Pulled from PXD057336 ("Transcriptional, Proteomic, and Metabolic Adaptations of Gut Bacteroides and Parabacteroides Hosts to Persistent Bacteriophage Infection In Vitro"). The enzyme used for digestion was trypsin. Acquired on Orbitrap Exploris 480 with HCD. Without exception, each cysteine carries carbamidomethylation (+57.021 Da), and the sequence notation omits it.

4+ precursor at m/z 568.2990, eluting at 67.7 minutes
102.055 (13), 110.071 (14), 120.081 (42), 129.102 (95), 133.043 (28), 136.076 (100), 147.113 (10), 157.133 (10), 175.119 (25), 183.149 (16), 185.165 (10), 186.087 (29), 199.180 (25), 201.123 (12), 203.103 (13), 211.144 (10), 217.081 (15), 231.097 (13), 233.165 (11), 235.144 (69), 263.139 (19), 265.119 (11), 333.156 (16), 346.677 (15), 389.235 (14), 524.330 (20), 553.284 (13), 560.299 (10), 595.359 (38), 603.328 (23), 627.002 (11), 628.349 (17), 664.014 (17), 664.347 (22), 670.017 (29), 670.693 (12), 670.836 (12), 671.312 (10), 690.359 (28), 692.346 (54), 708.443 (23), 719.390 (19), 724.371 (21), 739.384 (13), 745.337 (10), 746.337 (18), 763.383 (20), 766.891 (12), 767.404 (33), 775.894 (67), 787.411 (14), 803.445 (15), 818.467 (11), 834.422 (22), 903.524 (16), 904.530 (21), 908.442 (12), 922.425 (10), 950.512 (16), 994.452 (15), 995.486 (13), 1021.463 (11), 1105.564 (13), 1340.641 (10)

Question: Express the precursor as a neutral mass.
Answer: 2269.167 Da, found by subtracting 1.00728 from the m/z and multiplying the difference by 4.

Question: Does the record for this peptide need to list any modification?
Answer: No modifications to list.

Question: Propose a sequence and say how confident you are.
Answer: VYESLKPLTDEDLNEHIVR (prob. 0.99)

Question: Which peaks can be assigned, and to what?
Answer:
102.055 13 Imm-E
110.071 14 Imm-H
120.081 42 ?
129.102 95 ?
133.043 28 ?
136.076 100 Imm-Y
147.113 10 ?
157.133 10 ?
175.119 25 y1
183.149 16 ?
185.165 10 ?
186.087 29 ?
199.180 25 ?
201.123 12 ?
203.103 13 ?
211.144 10 ?
217.081 15 ?
231.097 13 ?
233.165 11 ?
235.144 69 a2
263.139 19 b2
265.119 11 ?
333.156 16 ?
346.677 15 ?
389.235 14 ?
524.330 20 y4
553.284 13 ?
560.299 10 y14^3+
595.359 38 ?
603.328 23 ?
627.002 11 y16^3+
628.349 17 ?
664.014 17 ?
664.347 22 ?
670.017 29 y17^3+
670.693 12 ?
670.836 12 ?
671.312 10 ?
690.359 28 ?
692.346 54 ?
708.443 23 ?
719.390 19 ?
724.371 21 y18^3+
739.384 13 ?
745.337 10 ?
746.337 18 ?
763.383 20 ?
766.891 12 y13-18^2+
767.404 33 ?
775.894 67 y13^2+
787.411 14 ?
803.445 15 ?
818.467 11 ?
834.422 22 ?
903.524 16 ?
904.530 21 ?
908.442 12 ?
922.425 10 ?
950.512 16 ?
994.452 15 ?
995.486 13 ?
1021.463 11 ?
1105.564 13 ?
1340.641 10 y11
Likely interfering peptide: NKPIAAICAAPM(ox)MLGK/3 at m/z 567.97, with y1 147.113, b6 595.359, y6 692.346, b7 708.443, y7 763.383, y8 834.422, y9 994.452